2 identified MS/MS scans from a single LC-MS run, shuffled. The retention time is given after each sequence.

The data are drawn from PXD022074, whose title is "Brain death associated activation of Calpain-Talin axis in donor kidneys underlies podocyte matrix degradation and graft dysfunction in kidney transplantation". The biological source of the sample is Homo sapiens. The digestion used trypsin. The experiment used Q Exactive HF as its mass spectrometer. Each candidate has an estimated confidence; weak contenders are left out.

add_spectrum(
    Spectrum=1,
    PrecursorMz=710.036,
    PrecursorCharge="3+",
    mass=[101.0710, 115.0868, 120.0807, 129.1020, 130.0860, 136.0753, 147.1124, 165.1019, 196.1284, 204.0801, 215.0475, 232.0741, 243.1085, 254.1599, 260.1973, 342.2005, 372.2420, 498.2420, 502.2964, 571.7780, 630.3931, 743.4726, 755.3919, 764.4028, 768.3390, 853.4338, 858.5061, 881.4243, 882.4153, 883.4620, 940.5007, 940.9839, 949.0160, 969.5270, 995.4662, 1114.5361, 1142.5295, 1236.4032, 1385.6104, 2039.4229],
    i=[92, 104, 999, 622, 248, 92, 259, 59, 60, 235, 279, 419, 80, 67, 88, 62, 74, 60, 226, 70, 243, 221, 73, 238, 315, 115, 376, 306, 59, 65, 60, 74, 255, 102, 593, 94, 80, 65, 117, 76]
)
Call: AC(cam)PRPEGLNFQDLKNQLK [very high, 99%]
Annotated peaks:
immonium F 120.0807
y1-H2O 129.1020
b9 995.4662
b2 232.0741
y7 858.5061
b7 768.3390
b8 881.4243
y1 147.1124
y16 2+ 949.0160
y1-NH3 130.0860
y5 630.3931
a2 204.0801
y4 502.2964
y6 743.4726
b12 1385.6104
a8 853.4338
y8-NH3 969.5270
a10 1114.5361
immonium Q 101.0710
y2 260.1973
int NQ 243.1085
b10 1142.5295
y6 2+ 372.2420
b10 2+ 571.7780
int PR 254.1599
b9 2+ 498.2420
y16-NH3 2+ 940.5007
RT (min): 46.7

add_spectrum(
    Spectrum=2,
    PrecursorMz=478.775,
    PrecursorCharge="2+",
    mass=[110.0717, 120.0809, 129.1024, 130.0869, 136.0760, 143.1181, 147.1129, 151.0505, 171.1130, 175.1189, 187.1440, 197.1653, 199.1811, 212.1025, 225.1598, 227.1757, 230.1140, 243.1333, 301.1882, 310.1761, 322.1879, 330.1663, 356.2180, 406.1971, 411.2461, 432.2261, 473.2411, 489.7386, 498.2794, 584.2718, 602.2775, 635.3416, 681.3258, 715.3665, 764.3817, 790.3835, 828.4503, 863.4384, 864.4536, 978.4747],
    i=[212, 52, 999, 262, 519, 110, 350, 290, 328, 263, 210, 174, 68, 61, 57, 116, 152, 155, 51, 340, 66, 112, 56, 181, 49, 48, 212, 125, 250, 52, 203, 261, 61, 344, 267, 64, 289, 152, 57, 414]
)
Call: KLIEYYK [very high, 99%]
Annotated peaks:
y1-H2O 129.1024
immonium Y 136.0760
y1 147.1129
y5 715.3665
y2 310.1761
y6 828.4503
y1-NH3 130.0869
y3 473.2411
y4 602.2775
int IEY 406.1971
b2-NH3 225.1598
int LIE 356.2180
y4-H2O 584.2718
Likely co-fragmented peptide: LGATIDVEHSHVR/3 at m/z 478.59, with b2 171.1130, y1 175.1189, y3 411.2461, y4 498.2794, y5 635.3416, y6 764.3817, y8 978.4747
RT (min): 31.1